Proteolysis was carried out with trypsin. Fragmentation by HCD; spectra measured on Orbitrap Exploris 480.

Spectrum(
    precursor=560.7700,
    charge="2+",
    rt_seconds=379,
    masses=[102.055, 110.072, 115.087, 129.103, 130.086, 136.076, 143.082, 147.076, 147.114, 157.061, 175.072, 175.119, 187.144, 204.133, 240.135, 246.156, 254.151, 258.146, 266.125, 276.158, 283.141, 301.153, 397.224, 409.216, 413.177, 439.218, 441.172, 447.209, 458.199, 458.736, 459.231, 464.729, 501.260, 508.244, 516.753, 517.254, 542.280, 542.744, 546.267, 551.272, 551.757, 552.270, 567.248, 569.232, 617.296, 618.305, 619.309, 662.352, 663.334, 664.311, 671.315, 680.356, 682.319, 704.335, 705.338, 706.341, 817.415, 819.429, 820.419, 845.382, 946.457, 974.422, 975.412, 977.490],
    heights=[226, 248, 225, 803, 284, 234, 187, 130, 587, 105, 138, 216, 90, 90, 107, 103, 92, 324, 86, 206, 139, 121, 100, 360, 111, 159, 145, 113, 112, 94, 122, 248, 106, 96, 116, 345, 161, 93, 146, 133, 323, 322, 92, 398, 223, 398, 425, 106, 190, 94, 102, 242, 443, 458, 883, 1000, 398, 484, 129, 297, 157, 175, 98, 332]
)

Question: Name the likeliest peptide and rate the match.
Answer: SSEHQLYEK
Chance of being right: 99%

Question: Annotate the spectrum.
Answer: Imm-E (102.06), Imm-H (110.07), y1-H2O (129.10), y1-NH3 (130.09), Imm-Y (136.08), a2 (147.08), y1 (147.11), b2-H2O (157.06), b2 (175.07), y2-H2O (258.15), internal HQ (266.13), y2 (276.16), y6++ (409.22), a4 (413.18), y3 (439.22), b4 (441.17), y7-H2O++ (464.73), y8-H2O++ (508.24), y8++ (517.25), precursor-H2O++ (551.76), b5 (569.23), y5-H2O (662.35), y5-NH3 (663.33), b6-H2O (664.31), y5 (680.36), b6 (682.32), y6 (817.42), b7 (845.38), y7 (946.46), b8 (974.42)

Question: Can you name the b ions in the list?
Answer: b2, b4, b5, b6, b7 and b8.